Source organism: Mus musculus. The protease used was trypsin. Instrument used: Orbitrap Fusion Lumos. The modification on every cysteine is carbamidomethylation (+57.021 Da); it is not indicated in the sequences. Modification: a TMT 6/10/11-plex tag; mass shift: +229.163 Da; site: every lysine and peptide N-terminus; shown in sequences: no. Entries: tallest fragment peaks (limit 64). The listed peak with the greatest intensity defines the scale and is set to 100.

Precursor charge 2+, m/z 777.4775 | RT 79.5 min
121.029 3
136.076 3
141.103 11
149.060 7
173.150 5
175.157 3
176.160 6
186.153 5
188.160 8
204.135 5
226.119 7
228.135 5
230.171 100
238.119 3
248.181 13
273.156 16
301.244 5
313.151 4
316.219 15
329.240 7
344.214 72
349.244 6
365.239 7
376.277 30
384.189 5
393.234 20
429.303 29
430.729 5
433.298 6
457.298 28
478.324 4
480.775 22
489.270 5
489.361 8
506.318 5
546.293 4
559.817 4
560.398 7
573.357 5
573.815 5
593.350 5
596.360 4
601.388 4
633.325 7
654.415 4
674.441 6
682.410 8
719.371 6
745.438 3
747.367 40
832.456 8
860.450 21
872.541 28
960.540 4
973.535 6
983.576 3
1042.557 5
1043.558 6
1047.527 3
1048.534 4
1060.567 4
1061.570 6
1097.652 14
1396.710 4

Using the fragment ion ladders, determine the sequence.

With m/z 777.4775 and charge 2+, the precursor has a neutral mass of 1552.940 Da.

Reading from the C-terminal end, the y series starts at water plus a proton (19.018):
y1 376.277: +357.259 = K(+229.16)
y2 489.361: +113.084 = L/I
y3 560.398: +71.037 = A
y4 674.441: +114.043 = N
y6 872.541: +198.100 = tentatively P + T, order unknown
y8 1097.652: +225.111 = tentatively P + Q, order unknown
Subtracting the last y ion from MH+: 456.30 = tentatively A + R, or L/I + N, or Q + V, after taking off the terminal +229.16, order unknown

b series read N-terminus first; origin at a proton (1.007):
b1 344.214: +343.207 = N with the terminal +229.16
b2 457.298: +113.084 = L/I
b4 682.410: +225.112 = tentatively P + Q, order unknown

Partial sequence: NL<225.112><198.100>NALK. Leu and Ile weigh the same, so both are written L.

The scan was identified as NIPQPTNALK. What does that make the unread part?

- PQ: calculated 225.111, observed 225.112
- PT: calculated 198.100, observed 198.100
Total: 1552.934 Da calculated, 1552.940 Da from the precursor.

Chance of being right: 99%
Assigned peaks: tag ion = 230.171 | internal PTN = 313.151 | a1 = 316.219 | b1 = 344.214 | y1 = 376.277 | internal PTNA = 384.189 | a2 = 429.303 | b2 = 457.298 | y2 = 489.361 | y3 = 560.398 | a4 = 654.415 | y4 = 674.441 | b4 = 682.410 | y6 = 872.541 | y7-17 = 983.576 | y8 = 1097.652